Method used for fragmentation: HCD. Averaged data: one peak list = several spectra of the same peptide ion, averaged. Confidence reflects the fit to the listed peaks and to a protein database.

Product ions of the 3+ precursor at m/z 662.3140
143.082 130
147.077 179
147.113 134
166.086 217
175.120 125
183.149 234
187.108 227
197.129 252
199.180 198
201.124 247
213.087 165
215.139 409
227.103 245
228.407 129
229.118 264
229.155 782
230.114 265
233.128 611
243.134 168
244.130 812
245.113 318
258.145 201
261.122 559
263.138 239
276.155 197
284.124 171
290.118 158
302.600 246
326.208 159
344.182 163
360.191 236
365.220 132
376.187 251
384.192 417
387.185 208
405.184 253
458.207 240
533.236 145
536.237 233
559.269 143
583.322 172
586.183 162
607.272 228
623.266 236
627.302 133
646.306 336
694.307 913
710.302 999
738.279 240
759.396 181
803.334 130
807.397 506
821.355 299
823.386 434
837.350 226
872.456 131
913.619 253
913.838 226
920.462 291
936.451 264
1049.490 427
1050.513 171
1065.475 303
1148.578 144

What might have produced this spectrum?
AAM[Oxidation]SVM[Oxidation]DVVELISAMEEK (confidence 0.99)

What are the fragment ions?
m/z 147.11: y1
m/z 276.16: y2
m/z 405.18: y3
m/z 536.24: y4
m/z 607.27: y5
m/z 694.31: y6
m/z 807.40: y7
m/z 920.46: y8
m/z 1049.49: y9
m/z 1148.58: y10
m/z 143.08: b2
m/z 290.12: b3
m/z 623.27: b6
m/z 738.28: b7
m/z 837.35: b8
m/z 1065.48: b10
m/z 258.15: y2-H2O
m/z 387.19: y3-H2O
m/z 458.21: b5-H2O

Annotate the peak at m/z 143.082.
m/z 143.082 is assigned as b2, that is, the first 2 residues (AA), charge 1+.

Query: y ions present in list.
y1, y2, y3, y4, y5, y6, y7, y8, y9 and y10.

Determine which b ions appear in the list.
b2, b3, b6, b7, b8 and b10.